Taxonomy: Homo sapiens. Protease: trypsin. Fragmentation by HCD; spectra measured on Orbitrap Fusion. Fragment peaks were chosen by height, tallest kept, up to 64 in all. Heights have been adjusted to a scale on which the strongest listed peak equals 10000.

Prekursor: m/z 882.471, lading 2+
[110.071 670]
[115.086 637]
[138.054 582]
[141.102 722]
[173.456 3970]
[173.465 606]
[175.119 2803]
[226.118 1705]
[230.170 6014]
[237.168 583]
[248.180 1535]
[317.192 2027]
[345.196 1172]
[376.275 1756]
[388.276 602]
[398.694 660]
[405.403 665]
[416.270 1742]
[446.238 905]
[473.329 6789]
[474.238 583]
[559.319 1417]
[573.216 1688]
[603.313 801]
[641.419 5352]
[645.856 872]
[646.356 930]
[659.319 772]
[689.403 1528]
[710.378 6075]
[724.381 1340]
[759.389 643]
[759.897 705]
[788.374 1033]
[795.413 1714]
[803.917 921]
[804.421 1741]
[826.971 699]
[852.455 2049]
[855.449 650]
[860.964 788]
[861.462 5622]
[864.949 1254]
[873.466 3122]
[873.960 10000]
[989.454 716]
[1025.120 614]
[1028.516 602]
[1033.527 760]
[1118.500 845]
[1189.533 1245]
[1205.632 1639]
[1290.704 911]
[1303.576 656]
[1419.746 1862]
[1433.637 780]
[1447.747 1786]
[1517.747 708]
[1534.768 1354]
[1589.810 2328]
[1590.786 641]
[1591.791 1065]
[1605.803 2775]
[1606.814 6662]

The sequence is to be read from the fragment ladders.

The precursor at m/z 882.471 with charge 2+ has a neutral mass of 1762.927 Da.

Reading from the C-terminal end, the y series starts at water plus a proton (19.018):
y1 175.119: +156.101 = R
y3 317.192: +142.073 = a gap consistent with A + A
y4 446.238: +129.046 = E
y5 559.319: +113.081 = L/I
y? 1290.704: +731.385 = an unassigned stretch
y? 1419.746: +129.042 = E
From the last y ion to the intact peptide (MH+): 344.19 = D with the terminal +229.16

Stepping through the b ions from the N-terminus, beginning from a proton (1.007):
b1 345.196: +344.189 = D with the terminal +229.16
b2 474.238: +129.042 = E
b? 1205.632: +731.394 = an unassigned stretch
b? 1447.747: +242.115 = a gap (could be E + L/I, or N + Q, in either order)
b? 1589.810: +142.063 = a gap consistent with A + A
Subtracting water and the last b ion from MH+: 156.11 = R

These singly charged ions give only part of the sequence: [TMT6plex]-DE{731.394}LE{142.063}R. L is written for L/I.

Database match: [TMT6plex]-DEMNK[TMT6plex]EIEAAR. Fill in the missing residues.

731.394: MNK[TMT6plex]E, 731.384 by calculation
142.063: AA, 142.074 by calculation
Calculated mass 1762.929 Da; observed 1762.927 Da.

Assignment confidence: 0.99
Fragment matches: y1 (175.119), intact tag (230.170), y3 (317.192), b1 (345.196), y4 (446.238), b2 (474.238), y5 (559.319), b6++ (603.313), y9++ (645.856), y9++ M+1 (646.356), y10++ (710.378), b8++ (724.381), b9++ (759.897), b10++ (795.413), parent-H2O++ (873.466), parent-NH3++ (873.960), b6 (1205.632), y9 (1290.704), y10 (1419.746), b8 (1447.747), b10 (1589.810)